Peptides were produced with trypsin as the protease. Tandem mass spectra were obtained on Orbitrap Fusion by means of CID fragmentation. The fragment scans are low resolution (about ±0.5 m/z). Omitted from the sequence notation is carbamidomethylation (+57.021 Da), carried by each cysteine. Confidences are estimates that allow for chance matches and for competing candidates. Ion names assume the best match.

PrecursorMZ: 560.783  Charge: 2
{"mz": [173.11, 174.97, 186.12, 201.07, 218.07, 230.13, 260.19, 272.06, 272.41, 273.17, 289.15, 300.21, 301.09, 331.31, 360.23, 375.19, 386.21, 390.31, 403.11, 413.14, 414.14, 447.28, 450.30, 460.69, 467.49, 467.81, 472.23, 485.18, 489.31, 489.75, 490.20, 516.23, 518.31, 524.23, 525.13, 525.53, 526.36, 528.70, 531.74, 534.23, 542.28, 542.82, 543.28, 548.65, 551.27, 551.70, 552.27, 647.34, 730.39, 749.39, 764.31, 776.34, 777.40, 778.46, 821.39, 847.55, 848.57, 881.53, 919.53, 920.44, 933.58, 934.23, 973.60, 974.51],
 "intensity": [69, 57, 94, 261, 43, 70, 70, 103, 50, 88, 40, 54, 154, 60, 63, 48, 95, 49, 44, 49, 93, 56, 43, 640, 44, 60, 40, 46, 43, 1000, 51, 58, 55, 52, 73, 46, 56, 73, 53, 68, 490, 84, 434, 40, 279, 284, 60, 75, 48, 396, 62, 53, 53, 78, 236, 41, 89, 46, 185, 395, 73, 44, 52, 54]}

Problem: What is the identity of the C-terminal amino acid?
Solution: Lysine, i.e. K.

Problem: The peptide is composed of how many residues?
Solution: 11 residues in total.

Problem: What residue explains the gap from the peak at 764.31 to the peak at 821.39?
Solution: That is a gap of 57.08, so it matches glycine (G) (residue mass 57.02).

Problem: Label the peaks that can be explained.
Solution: 218.07 -> y(2) +AK | 289.15 -> y(3) +A | 360.23 -> y(4) +A | 489.31 -> y(5) +E | 764.31 -> y(7) +QM(+15.99) | 821.39 -> y(8) +G | 920.44 -> y(9) +V | 460.69 -> y(9)++ | 201.07 -> b(2) +TV | 300.21 -> b(3) +V | 485.18 -> b(5) +GQ | 974.51 -> b(10) | 472.23 -> y(5)-NH3 | 173.11 -> a(2) | 272.06 -> a(3) or y(3)-NH3 | 551.70 -> p-H2O++

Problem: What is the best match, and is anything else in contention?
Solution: TVVGQM(+15.99)EAAAK
ID confidence: near certain, 99%
Other possibilities: none

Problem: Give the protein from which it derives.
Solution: threonine--tRNA ligase (AB1Y20_015389, A0AB34K016), residues 644 to 654.

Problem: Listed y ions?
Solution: y2, y3, y4, y5, y7, y8 and y9.

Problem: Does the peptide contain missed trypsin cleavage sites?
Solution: No site was missed.

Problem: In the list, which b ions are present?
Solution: b2, b3, b5 and b10.